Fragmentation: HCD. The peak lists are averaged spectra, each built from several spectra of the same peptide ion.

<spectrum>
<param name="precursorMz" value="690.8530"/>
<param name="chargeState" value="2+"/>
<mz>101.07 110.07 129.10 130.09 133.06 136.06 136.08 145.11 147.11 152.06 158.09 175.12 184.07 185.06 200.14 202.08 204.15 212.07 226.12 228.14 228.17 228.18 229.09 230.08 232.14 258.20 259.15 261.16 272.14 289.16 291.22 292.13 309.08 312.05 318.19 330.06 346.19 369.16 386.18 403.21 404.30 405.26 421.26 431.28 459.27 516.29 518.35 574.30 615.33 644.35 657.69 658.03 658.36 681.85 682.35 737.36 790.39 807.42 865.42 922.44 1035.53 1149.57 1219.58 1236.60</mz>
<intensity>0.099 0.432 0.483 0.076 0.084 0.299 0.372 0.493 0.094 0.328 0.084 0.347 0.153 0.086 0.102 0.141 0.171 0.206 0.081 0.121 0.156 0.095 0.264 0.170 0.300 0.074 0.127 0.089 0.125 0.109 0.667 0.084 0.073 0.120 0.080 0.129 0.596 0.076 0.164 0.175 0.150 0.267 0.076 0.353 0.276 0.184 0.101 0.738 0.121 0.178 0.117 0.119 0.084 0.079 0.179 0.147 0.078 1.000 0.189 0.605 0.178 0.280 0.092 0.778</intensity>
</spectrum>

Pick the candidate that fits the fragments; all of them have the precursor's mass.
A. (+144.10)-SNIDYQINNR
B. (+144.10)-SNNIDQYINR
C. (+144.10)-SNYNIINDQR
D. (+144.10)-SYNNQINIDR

Option A, (+144.10)-SNIDYQINNR.

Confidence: 0.99
What each peak is: 175.12 (y1); 289.16 (y2); 403.21 (y3); 516.29 (y4); 644.35 (y5); 807.42 (y6); 922.44 (y7); 1035.53 (y8); 1149.57 (y9); 232.14 (b1); 346.19 (b2); 459.27 (b3); 574.30 (b4); 737.36 (b5); 865.42 (b6); 158.09 (y1-NH3); 272.14 (y2-NH3); 386.18 (y3-NH3); 790.39 (y6-NH3); 204.15 (a1); 318.19 (a2); 431.28 (a3); 681.85 (prec-H2O(2+)); 682.35 (prec-NH3(2+)); 200.14 (internal NI-CO); 228.14 (internal NI); 229.09 (internal NN); 292.13 (internal YQ); 101.07 (immonium Q); 136.08 (immonium Y); 145.11 (intact tag)